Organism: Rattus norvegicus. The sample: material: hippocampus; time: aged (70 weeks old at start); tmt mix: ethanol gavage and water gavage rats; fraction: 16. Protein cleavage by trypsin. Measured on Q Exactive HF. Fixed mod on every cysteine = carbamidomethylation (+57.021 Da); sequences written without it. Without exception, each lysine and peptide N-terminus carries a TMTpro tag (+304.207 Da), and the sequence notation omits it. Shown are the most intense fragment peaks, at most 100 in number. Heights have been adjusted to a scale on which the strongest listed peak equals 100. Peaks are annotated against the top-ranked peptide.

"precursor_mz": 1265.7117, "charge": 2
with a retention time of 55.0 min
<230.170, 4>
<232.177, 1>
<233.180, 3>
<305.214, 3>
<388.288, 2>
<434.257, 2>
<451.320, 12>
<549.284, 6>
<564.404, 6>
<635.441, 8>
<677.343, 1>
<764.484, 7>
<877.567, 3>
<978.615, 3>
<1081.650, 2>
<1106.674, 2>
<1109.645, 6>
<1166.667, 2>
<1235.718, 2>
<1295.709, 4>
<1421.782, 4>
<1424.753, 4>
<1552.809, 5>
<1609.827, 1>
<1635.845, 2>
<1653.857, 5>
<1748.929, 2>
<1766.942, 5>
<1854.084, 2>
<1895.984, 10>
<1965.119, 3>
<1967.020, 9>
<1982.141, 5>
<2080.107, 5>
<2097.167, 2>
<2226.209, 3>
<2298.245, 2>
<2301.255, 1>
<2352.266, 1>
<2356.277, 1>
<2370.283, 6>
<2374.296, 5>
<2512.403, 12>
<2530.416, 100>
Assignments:
451.320 y(1)
564.404 y(2)
635.441 y(3)
764.484 y(4)
877.567 y(5)
978.615 y(6)
1106.674 y(7)
1235.718 y(8)
1421.782 y(10)
1854.084 y(11)
1982.141 y(12)
2097.167 y(13)
434.257 b(1)
549.284 b(2)
677.343 b(3)
1109.645 b(4)
1166.667 b(5)
1295.709 b(6)
1424.753 b(7)
1552.809 b(8)
1653.857 b(9)
1766.942 b(10)
1895.984 b(11)
1967.020 b(12)
2080.107 b(13)
1965.119 y(12)-NH3
1635.845 b(9)-H2O
1748.929 b(10)-H2O
1081.650 a(4)
2530.416 prec
305.214 tag ion
Sequence: EDQKGEEQTIEALK (0.99)
Monoisotopic mass: 2529.4108 Da; Share of listed intensity explained: 84%; Cleavages seen: 13 of 13; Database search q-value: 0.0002; Protein's organism: Rattus norvegicus; Neutral mass: 2529.409 Da